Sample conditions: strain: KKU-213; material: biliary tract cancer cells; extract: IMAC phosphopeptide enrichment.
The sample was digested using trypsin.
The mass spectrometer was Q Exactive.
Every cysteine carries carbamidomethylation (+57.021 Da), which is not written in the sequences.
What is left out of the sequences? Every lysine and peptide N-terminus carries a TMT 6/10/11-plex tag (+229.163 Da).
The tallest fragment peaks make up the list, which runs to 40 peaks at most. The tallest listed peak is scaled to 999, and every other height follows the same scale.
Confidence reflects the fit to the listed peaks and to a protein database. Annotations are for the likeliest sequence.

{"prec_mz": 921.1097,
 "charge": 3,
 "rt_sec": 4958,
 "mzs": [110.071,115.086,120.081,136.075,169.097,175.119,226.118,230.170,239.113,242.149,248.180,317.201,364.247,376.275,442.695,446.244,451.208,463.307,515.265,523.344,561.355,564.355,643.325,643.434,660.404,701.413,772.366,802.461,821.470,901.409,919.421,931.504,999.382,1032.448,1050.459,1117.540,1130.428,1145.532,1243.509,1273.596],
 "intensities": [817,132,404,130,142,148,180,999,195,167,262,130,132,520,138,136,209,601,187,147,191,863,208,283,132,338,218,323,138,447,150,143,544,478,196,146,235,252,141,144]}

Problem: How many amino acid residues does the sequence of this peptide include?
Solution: 19 residues.

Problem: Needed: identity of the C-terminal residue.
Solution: Lysine, symbol K.

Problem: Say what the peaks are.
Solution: y1 at 376.275; y2 at 463.307; y3 at 564.355; y4 at 701.413; y5 at 802.461; y6 at 931.504; b1 at 317.201; b2 at 446.244; b6 at 999.382; b7 at 1130.428; b8 at 1243.509; b3-98 at 515.265; b4-98 at 643.325; b5-98 at 772.366; b6-98 at 901.409; b7-98 at 1032.448; b8-98 at 1145.532; b9-98 at 1273.596; int TH at 239.113; int LQ at 242.149; Imm-H at 110.071; Imm-F at 120.081; tag ion at 230.170

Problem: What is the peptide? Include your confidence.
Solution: {"SES[+79.9663]QEEMLQVFNVETHTSK": "98%"}

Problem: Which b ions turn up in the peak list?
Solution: b1, b2, b6, b7 and b8.

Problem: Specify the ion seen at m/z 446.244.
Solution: The ion b2 gives the peak at m/z 446.244; it corresponds to the first 2 residues (SE), charge 1+.

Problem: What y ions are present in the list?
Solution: y1, y2, y3, y4, y5 and y6.